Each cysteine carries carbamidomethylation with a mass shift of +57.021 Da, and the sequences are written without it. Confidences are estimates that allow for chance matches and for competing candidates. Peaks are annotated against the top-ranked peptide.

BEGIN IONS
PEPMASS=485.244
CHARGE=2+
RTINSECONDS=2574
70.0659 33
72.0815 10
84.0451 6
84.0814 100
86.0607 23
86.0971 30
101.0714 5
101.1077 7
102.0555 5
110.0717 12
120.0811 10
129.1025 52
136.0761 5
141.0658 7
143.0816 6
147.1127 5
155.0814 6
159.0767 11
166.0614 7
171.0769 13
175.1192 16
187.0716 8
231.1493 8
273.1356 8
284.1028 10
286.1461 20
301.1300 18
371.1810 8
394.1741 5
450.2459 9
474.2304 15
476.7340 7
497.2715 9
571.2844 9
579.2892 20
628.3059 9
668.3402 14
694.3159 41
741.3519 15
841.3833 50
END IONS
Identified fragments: 84.0451 [E-H2O immonium], 84.0814 [K-NH3 immonium], 101.0714 [Q immonium], 101.1077 [a1+], 102.0555 [E immonium], 120.0811 [F immonium], 175.1192 [y1+], 450.2459 [y3+], 476.7340 [p-NH3++], 579.2892 [y4+], 694.3159 [y5+], 841.3833 [y6+]
Candidate sequences:
1. KFDEFQR - 99%
PTMs: none; Elemental formula: C44H64N12O13; Bonds covered: 5 of 6; Protein: Spectrin alpha chain, erythrocytic 1 (Spta1, P08032); Residues: 1117-1123; Organism: Mus musculus; Neutral mass: 968.473 Da; Order not shown by the fragments: F5-Q6

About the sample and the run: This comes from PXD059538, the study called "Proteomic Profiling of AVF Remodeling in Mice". The sample was obtained from Mus musculus. Recorded for this sample: material: inferior vena cava tissue; time: postoperative day 7. Digestion protease: trypsin. For these measurements the instrument was Q Exactive HF.